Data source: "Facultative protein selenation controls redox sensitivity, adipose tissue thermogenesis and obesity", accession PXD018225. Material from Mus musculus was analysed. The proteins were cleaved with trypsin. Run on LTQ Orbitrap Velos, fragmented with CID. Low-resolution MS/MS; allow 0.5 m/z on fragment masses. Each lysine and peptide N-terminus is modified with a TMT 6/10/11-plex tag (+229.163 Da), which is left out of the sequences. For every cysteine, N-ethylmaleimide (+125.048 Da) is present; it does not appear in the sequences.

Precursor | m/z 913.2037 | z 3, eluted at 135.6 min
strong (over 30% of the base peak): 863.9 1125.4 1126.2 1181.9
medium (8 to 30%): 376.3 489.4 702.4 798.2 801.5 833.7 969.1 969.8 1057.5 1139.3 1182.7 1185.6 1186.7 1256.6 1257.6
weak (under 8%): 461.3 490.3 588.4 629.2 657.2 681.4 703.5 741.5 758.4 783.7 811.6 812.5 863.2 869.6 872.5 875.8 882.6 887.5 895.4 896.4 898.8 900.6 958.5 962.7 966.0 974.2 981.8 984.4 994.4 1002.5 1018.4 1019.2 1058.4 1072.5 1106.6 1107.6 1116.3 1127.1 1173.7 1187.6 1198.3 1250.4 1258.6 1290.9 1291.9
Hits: {"NTLVTEAVQAPQLAAEAVNVIK": "99%"}
Elemental formula: C116[13C]8H211N29[15N]2O37
Calculated mass: 2736.5791 Da
Error: +3.7 ppm
Protein match: H/ACA ribonucleoprotein complex subunit DKC1 (Dkc1, Q9ESX5)
Taxon: Mus musculus
Measured neutral mass: 2736.589 Da
Order not fixed by the main ion series: N1-T5, A10-L13, A15-E16
Peak annotations: 376.3 -> y1, 489.4 -> y2, 588.4 -> y3, 702.4 -> y4, 801.5 -> y5, 872.5 -> y6, 1072.5 -> y8, 758.4 -> b5, 887.5 -> b6, 958.5 -> b7, 1057.5 -> b8, 1185.6 -> b9, 798.2 -> b13(2+), 833.7 -> b14(2+), 969.1 -> b17(2+), 1125.4 -> b20(2+), 1181.9 -> b21(2+), 1256.6 -> b10 or y10, 490.3 -> y2 13C, 703.5 -> y4 13C, 1058.4 -> b8 13C